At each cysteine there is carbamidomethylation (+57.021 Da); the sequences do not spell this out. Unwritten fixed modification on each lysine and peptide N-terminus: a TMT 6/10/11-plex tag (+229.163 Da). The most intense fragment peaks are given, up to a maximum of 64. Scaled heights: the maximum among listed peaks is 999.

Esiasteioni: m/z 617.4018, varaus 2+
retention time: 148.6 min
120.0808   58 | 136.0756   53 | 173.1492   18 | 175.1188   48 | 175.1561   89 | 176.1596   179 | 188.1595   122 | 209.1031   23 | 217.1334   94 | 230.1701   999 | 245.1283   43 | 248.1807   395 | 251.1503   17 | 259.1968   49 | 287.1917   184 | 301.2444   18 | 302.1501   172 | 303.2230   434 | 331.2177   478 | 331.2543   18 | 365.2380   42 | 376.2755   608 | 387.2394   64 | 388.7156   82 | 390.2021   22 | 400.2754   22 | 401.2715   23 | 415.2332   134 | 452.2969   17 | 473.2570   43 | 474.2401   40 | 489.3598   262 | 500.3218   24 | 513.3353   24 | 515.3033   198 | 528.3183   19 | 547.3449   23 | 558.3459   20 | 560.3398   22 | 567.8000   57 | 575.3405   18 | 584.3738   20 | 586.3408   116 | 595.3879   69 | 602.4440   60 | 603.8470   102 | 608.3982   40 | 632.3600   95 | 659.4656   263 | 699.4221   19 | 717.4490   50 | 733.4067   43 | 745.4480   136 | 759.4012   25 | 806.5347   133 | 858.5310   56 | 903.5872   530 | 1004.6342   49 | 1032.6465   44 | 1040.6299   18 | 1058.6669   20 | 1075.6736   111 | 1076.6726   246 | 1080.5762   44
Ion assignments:
y1: 376.2755
y2: 489.3598
y3: 602.4440
y4: 659.4656
y5: 806.5347
y6: 903.5872
y6²⁺: 452.2969
b1: 331.2177
b3: 575.3405
b4: 632.3600
b5: 745.4480
b6: 858.5310
a1: 303.2230
a2: 400.2754
a3: 547.3449
a5: 717.4490
precursor-H2O²⁺: 608.3982
int PF-CO: 217.1334
int PF: 245.1283
int PFG: 302.1501
int PFGL: 415.2332
int PFGLI: 528.3183
F immonium: 120.0808
tag ion: 230.1701
Possible identities:
  TPFGLIK: very high
Mods: only the fixed ones | Chemical formula: C54[13C]8H102N10[15N]2O13 | Monoisotopic mass: 1232.7898 Da | Cleavages seen: 6 of 6 | Source protein: Calpain-9 (CAPN9, O14815) | Location: 246-252 | Order taken from the database: none

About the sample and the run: The biological source of the sample is Homo sapiens. Protease for the digest: trypsin. Setup: Q Exactive, HCD.